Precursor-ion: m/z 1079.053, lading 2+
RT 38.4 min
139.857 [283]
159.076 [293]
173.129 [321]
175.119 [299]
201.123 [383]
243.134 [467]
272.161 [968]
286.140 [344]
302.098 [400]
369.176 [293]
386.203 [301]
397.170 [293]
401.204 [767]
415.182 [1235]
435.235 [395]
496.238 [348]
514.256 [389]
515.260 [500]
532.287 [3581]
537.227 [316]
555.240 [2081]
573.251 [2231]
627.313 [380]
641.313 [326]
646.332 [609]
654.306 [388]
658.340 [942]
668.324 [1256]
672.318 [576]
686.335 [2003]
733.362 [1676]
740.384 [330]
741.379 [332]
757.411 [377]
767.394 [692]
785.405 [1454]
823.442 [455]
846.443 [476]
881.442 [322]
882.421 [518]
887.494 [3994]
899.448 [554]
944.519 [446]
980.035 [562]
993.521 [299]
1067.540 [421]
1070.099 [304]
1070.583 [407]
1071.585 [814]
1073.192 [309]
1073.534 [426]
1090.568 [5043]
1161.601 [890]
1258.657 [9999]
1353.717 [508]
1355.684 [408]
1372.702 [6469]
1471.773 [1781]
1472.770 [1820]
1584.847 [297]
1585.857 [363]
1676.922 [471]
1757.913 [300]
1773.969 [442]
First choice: SALEGDLVNPAPFISNPPYR (confidence 0.99)
Calculated monoisotopic mass: 2156.0902 Da; Share of listed intensity explained: 80%; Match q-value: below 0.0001; Residues the ladder does not order: S1-A2, G5-D6, P18-Y19
Annotation:
- y1, 175.119
- y3, 435.235
- y4, 532.287
- y5, 646.332
- y6, 733.362
- y7, 846.443
- y8, 993.521
- y9, 1090.568
- y10, 1161.601
- y11, 1258.657
- y12, 1372.702
- y13, 1471.773
- y14, 1584.847
- b2, 159.076
- b3, 272.161
- b4, 401.204
- b6, 573.251
- b7, 686.335
- b8, 785.405
- b9, 899.448
- b11, 1067.540
- y4-NH3, 515.260
- y9-NH3, 1073.534
- y12-NH3, 1355.684
- b6-H2O, 555.240
- b7-H2O, 668.324
- b8-H2O, 767.394
- b9-H2O, 881.442
- b9-NH3, 882.421
- a7, 658.340
- a8, 757.411
- internal IS-CO, 173.129
- internal IS, 201.123
- internal LE, 243.134
- internal GDL, 286.140
- internal EGD, 302.098
- internal LEGD, 415.182
- y13+i, 1472.770
- y14+i, 1585.857

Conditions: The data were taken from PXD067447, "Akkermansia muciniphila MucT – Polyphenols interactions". The origin of the sample is Akkermansia muciniphila ATCC BAA-835. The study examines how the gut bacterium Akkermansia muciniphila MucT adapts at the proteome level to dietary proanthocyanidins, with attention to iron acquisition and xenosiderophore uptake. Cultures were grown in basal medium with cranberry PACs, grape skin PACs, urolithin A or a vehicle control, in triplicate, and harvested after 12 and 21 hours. Conditions of this sample: strain: MucT (ATCC BAA-835); material: cells; medium: basal medium; treatment: vehicle control; time: 21 h. Digest: trypsin. Spectra were recorded on Orbitrap Exploris 480 using HCD fragmentation.